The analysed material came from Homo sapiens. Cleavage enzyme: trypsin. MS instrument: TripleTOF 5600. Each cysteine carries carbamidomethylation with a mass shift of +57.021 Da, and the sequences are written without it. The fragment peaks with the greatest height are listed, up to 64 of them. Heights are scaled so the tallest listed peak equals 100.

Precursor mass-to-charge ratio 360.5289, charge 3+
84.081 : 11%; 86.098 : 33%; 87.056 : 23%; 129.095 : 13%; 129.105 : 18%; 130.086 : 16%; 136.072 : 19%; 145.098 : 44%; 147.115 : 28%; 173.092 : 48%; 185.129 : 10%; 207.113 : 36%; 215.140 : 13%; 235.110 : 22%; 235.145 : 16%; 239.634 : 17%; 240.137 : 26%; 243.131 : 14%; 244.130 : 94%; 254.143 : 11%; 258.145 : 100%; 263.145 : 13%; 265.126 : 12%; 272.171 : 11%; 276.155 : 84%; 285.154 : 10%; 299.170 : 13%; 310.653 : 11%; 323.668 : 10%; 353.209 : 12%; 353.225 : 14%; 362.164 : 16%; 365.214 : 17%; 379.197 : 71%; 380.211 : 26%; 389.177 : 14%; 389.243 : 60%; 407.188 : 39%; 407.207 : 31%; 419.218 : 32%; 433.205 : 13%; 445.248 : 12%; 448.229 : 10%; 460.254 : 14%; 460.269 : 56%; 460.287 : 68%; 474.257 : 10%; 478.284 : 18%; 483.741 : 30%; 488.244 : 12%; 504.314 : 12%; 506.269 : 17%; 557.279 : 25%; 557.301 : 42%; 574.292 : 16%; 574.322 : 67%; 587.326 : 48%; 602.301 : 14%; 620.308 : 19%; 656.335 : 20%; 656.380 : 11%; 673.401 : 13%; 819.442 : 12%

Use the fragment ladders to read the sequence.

With m/z 360.5289 and charge 3+, the precursor has a neutral mass of 1078.565 Da.

y series | from C-terminus | start H2O + H+ (19.018):
y1 147.115: +128.097 = K
y2 276.155: +129.040 = E
y3 389.243: +113.088 = L/I
y4 460.269: +71.026 = A
y5 574.322: +114.053 = N
y6 673.401: +99.079 = V
The last y ion falls 406.17 short of MH+, which corresponds to a gap (residues unknown)

b series, read from the N-terminus, starting from a proton (1.007):
b2 173.092: +172.085 = a gap (could be A + T, in either order)
b3 244.130: +71.038 = A
b4 407.188: +163.058 = Y
b5 506.269: +99.081 = V
b6 620.308: +114.039 = N

Sequence with mass gaps: {172.085}AYVNALEK. I and L are not distinguished.

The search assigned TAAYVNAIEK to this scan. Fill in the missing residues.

Gap 172.085 -> TA (172.085)
Peptide mass: 1078.566 Da (calculated).

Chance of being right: 99%
Peak assignments: y1 = 147.115, y2 = 276.155, y3 = 389.243, y4 = 460.269, y5 = 574.322, y6 = 673.401, b2 = 173.092, b3 = 244.130, b4 = 407.188, b5 = 506.269, b6 = 620.308, y1-H2O = 129.105, y1-NH3 = 130.086, y2-H2O = 258.145, y5-NH3 = 557.301, y6-NH3 = 656.380, y7-NH3 = 819.442, y8-H2O++ = 445.248, b4-H2O = 389.177, b5-H2O = 488.244, b6-H2O = 602.301, a2 = 145.098, a4 = 379.197, internal AI = 185.129, internal AY-CO = 207.113, internal IE-CO = 215.140, internal AY = 235.110, internal YV-CO = 235.145, internal IE = 243.131, internal YV = 263.145, internal VNA = 285.154, internal NAI = 299.170, internal AYVN = 448.229, Imm-K-NH3 = 84.081, Imm-L/I = 86.098, Imm-N = 87.056